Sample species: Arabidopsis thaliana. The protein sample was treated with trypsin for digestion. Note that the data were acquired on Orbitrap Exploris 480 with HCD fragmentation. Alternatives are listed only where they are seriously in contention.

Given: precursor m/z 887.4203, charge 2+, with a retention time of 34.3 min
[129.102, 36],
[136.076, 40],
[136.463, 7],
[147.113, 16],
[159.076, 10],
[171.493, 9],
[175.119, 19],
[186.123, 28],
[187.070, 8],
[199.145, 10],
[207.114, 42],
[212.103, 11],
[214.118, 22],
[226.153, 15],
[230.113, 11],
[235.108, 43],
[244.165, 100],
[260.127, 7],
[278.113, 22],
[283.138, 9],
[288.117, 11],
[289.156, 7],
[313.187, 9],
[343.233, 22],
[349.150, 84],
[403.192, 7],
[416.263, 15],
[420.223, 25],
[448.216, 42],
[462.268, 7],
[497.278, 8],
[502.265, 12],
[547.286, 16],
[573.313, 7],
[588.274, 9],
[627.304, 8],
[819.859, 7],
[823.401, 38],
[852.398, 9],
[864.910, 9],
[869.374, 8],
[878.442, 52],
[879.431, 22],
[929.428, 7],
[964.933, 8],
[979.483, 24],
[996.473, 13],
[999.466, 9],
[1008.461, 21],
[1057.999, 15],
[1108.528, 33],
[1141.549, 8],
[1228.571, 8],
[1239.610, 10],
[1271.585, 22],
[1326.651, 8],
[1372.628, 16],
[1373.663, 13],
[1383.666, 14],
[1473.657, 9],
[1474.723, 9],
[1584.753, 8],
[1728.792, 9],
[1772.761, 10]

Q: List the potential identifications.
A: AASATTYETPSYDLQR - 99%

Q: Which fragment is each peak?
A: 136.076: Y immonium, 175.119: y1, 212.103: b3-H2O, 230.113: b3, 283.138: b4-H2O, 416.263: y3, 627.304: y10-H2O²⁺, 878.442: y7, 979.483: y8, 1108.528: y9, 1271.585: y10, 1372.628: y11, 1473.657: y12
Likely also present: AYNVVVSAEGSNSGSGSSSSEAYKVPK, 3+, precursor 887.76. Ions: 147.113: y1, 235.108: b2, 244.165: y2, 343.233: y3, 349.150: b3, 448.216: b4, 547.286: b5, 1326.651: y13, 1383.666: y14, 1584.753: y16, 1728.792: y18